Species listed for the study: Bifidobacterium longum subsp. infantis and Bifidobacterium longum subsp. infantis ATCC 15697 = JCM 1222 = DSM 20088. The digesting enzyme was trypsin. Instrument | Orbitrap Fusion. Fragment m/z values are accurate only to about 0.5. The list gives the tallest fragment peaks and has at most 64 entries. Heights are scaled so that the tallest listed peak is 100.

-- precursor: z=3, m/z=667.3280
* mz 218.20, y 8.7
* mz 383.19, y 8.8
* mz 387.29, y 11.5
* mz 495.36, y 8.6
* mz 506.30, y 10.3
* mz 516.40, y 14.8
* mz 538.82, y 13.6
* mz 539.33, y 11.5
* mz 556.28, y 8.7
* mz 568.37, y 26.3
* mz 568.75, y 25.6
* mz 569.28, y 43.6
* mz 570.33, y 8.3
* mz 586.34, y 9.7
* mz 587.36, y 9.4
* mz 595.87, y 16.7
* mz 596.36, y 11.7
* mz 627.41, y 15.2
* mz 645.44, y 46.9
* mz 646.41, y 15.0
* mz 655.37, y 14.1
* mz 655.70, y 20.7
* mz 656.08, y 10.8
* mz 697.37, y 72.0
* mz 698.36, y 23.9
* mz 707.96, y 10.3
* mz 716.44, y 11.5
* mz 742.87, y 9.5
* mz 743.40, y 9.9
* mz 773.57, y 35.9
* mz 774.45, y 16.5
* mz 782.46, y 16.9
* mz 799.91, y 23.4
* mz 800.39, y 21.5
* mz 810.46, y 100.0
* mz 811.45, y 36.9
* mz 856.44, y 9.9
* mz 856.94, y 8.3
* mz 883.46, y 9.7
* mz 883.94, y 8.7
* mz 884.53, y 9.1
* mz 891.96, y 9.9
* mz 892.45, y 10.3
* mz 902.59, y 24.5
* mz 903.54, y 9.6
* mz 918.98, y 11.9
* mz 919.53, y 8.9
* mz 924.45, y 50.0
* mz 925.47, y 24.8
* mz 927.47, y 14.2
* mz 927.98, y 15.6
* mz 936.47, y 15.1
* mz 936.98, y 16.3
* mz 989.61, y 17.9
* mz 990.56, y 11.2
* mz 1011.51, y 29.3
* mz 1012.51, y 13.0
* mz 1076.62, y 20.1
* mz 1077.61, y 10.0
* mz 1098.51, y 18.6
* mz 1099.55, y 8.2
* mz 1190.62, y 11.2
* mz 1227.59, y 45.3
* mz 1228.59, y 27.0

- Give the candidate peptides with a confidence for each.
    [Gln->pyro-Glu]-QADRDQINSSEKENLAAK [very high]

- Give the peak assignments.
  218.20 = y2, 387.29 = y7++, 495.36 = y9++, 506.30 = b9++, 516.40 = y5, 538.82 = y10++, 569.28 = b5, 570.33 = b5 M+1, 595.87 = y11++, 627.41 = y6-H2O, 645.44 = y6, 646.41 = y6 M+1, 697.37 = b6, 698.36 = b6 M+1, 716.44 = y13++, 742.87 = b13++, 773.57 = y7, 774.45 = y7 M+1, 782.46 = a7, 799.91 = b14++, 810.46 = b7, 811.45 = b7 M+1, 856.44 = b15++, 891.96 = b16++, 902.59 = y8, 903.54 = y8 M+1, 924.45 = b8, 925.47 = b8 M+1, 927.47 = b17++, 989.61 = y9, 990.56 = y9 M+1, 1011.51 = b9, 1012.51 = b9 M+1, 1076.62 = y10, 1077.61 = y10 M+1, 1098.51 = b10, 1099.55 = b10 M+1, 1190.62 = y11, 1227.59 = b11, 1228.59 = b11 M+1